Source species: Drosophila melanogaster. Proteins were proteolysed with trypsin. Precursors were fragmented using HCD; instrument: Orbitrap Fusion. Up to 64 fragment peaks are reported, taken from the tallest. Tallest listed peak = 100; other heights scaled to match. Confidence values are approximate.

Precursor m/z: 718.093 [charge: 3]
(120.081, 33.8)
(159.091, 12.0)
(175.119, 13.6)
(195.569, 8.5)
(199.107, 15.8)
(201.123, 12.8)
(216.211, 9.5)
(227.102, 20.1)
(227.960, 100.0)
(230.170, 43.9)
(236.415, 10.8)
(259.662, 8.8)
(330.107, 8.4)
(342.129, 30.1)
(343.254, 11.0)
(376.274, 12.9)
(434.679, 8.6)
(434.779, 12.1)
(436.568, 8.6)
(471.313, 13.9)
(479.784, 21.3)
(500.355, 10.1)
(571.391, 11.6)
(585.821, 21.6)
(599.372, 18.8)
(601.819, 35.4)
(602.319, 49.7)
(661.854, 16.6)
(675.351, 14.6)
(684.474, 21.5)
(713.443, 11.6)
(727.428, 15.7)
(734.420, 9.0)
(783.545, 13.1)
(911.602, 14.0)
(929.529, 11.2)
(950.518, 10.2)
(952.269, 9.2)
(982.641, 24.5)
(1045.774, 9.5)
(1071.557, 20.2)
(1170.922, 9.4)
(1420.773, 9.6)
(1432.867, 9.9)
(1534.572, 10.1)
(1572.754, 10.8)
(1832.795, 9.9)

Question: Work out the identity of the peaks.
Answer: {"y1 +R": 175.119, "y4 +LIV": 500.355, "y5 +A": 571.391, "y6 +L": 684.474, "y7 +V": 783.545, "y8 +Q": 911.602, "y9 +A": 982.641, "b1 +(tmt)-L": 343.254, "b2 +Q": 471.313, "b3 +Q": 599.372, "b4 +Q": 727.428, "b7 +ETN": 1071.557, "whole tag": 230.170}

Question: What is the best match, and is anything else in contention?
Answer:
1. (tmt)-LQQQETNVAQVLALIVR | very strong, 99%

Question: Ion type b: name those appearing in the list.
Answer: b1, b2, b3, b4 and b7.

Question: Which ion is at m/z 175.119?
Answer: For m/z 175.119, the assignment is y1: the last residue (R), charge 1+.